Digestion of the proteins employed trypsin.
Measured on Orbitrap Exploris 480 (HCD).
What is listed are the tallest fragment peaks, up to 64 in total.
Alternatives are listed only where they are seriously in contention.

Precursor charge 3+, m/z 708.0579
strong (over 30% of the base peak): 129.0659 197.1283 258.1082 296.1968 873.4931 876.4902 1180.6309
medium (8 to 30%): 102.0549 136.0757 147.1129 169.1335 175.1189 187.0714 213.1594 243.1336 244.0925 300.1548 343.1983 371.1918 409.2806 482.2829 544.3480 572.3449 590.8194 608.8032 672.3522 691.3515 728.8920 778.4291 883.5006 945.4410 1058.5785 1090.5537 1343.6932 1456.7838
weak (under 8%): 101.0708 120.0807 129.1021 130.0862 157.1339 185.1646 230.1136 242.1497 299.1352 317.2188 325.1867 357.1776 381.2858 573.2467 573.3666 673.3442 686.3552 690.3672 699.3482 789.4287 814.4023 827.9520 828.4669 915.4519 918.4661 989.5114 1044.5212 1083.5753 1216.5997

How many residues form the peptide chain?
The peptide is 20 residues long.

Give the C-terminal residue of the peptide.
Lysine, i.e. K.

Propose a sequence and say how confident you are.
  AGELPVVLYPAEPTRPDAVK, probability 99%

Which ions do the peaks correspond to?
* 101.07 = a2
* 102.05 = imm(E)
* 129.07 = b2
* 129.10 = y1-18
* 130.09 = y1-17
* 136.08 = imm(Y)
* 147.11 = y1
* 169.13 = internal-PV-28
* 185.16 = internal-VL-28
* 187.07 = internal-GE
* 197.13 = internal-PV
* 213.16 = internal-VL
* 230.11 = a3
* 243.13 = internal-EL
* 258.11 = b3
* 296.20 = internal-PVV
* 300.15 = internal-GEL
* 317.22 = y3
* 343.20 = y6^2
* 371.19 = b4
* 409.28 = internal-LPVV
* 572.34 = internal-PVVLY
* 590.82 = y11^2
* 672.35 = y12^2
* 728.89 = y13^2
* 778.43 = y14^2
* 827.95 = y15^2
* 876.49 = y16^2
* 883.50 = y8
* 1083.58 = y10
* 1180.63 = y11
* 1343.69 = y12
* 1456.78 = y13

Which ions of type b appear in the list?
b2, b3 and b4.

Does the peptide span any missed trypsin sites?
No, none.